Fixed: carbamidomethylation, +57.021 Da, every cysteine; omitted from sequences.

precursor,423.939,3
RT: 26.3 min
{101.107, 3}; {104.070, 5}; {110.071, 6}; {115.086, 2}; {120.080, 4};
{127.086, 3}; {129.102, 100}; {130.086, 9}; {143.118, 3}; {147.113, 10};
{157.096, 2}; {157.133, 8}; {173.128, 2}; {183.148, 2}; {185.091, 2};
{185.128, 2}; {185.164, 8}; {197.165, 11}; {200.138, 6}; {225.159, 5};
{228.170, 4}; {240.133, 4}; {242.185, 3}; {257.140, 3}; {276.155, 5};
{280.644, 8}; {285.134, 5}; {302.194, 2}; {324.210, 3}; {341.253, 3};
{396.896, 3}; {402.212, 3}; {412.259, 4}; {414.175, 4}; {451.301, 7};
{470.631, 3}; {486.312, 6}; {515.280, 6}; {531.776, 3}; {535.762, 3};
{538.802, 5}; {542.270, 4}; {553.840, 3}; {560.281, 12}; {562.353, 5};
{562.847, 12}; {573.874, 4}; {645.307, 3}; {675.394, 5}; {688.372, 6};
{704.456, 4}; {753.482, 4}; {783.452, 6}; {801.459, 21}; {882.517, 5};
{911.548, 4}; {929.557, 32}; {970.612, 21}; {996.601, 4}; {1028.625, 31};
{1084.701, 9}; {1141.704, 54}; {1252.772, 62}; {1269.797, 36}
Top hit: KIVKLKHFEK
Match confidence: 99%
Other candidates: -
Mods: none
Theoretical neutral mass: 1268.7969 Da
Cleavages seen: 8 of 9
Protein match: Nucleolar protein 58 (NOP58, Q9Y2X3)
Measured neutral mass: 1268.795 Da
What each peak is: 101.107 [a1], 110.071 [immonium H], 120.080 [immonium F], 129.102 [y1-H2O], 130.086 [y1-NH3], 147.113 [y1], 225.159 [b2-NH3], 242.185 [b2], 276.155 [y2], 280.644 [y4++], 341.253 [b3], 414.175 [HFE internal], 542.270 [y4-H2O], 553.840 [b9-NH3++], 560.281 [y4], 562.353 [b9++], 562.847 [y9-NH3++], 688.372 [y5], 783.452 [y6-H2O], 801.459 [y6], 911.548 [y7-H2O], 929.557 [y7], 1028.625 [y8], 1141.704 [y9], 1269.797 [parent]

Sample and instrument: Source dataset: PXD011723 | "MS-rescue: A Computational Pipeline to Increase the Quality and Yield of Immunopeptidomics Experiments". Sample organism: Homo sapiens. Enzyme: none (no digestion step). The instrument used was Orbitrap Fusion Lumos.